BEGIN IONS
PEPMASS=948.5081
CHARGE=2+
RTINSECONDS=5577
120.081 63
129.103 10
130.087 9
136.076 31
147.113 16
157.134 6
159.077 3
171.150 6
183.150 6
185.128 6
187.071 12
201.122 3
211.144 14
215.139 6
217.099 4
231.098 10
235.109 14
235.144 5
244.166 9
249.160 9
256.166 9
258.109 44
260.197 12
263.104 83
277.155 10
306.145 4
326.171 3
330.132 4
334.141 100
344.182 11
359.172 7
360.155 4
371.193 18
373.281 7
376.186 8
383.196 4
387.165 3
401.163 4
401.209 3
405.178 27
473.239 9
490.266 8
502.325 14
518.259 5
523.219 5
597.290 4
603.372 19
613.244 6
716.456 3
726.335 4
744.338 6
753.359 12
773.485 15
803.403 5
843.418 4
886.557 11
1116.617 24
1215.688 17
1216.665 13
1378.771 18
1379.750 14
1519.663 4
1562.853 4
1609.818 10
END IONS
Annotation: F immonium 120.081 | y1-18 129.103 | y1-17 130.087 | Y immonium 136.076 | y1 147.113 | internal AL-28 157.134 | internal DA-28 159.077 | internal AL 185.128 | internal DA 187.071 | internal LT 215.139 | internal TE 231.098 | a2 235.109 | internal LY-28 249.160 | internal AAL 256.166 | internal DAA 258.109 | y2 260.197 | b2 263.104 | internal LY 277.155 | a3 306.145 | internal LTE-18 326.171 | internal VDD 330.132 | b3 334.141 | internal LTE 344.182 | internal DAAL 371.193 | y3 373.281 | b4-18 387.165 | b4 405.178 | a5 490.266 | y4 502.325 | b5 518.259 | y5 603.372 | y6 716.456 | y7 773.485 | y8 886.557 | y10 1116.617 | y11 1215.688 | y14 1562.853
Ranked matches:
#1 FDAALYVDDLGLTEIIK, probability 99%
Molecular formula: C88H138N18O28
Calculated mass: 1894.9928 Da
Error: +4.7 ppm
Explained intensity: 77%
Bond coverage: 14 of 16

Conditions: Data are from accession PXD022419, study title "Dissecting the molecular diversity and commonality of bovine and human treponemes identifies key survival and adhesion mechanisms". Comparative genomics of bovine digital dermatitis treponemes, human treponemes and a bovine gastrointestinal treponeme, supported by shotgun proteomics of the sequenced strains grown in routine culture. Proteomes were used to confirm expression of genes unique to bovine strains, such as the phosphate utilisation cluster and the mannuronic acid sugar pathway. Recorded for this sample: organism: Treponema sp. T19; material: cell pellet. Protease for the digest: trypsin. The instrument in this experiment was Q Exactive.